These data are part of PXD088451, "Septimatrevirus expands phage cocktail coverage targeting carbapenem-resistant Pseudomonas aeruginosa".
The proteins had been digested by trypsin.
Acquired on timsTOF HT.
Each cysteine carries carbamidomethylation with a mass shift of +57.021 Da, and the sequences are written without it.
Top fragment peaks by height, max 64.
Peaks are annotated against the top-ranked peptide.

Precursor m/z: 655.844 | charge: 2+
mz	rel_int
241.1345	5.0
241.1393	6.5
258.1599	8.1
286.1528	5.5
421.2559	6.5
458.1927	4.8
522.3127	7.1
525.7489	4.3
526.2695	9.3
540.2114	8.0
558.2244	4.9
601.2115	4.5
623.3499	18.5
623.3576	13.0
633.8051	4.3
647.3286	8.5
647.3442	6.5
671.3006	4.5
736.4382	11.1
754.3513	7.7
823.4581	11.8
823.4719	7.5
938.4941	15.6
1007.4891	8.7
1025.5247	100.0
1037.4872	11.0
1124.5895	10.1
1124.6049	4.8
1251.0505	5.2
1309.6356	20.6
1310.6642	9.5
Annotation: 421.2559 (y3+ +FVR) | 522.3127 (y4+ +T) | 623.3499 (y5+ +T) | 736.4382 (y6+ +L) | 823.4719 (y7+ +S) | 938.4941 (y8+ +D) | 1025.5247 (y9+ +S) | 1124.5895 (y10+ +V) | 286.1528 (b2+ +WV) | 1037.4872 (b9+) | 258.1599 (a2+) | 647.3286 (prec-NH3++) | 1310.6642 (prec+)
Ranked matches: {"WVSDSLTTFVR": "confident, 99%"}
Modified residues: none
Chemical formula: C60H91N15O18
Theoretical neutral mass: 1309.6667 Da
Cleavages seen: 9 of 10
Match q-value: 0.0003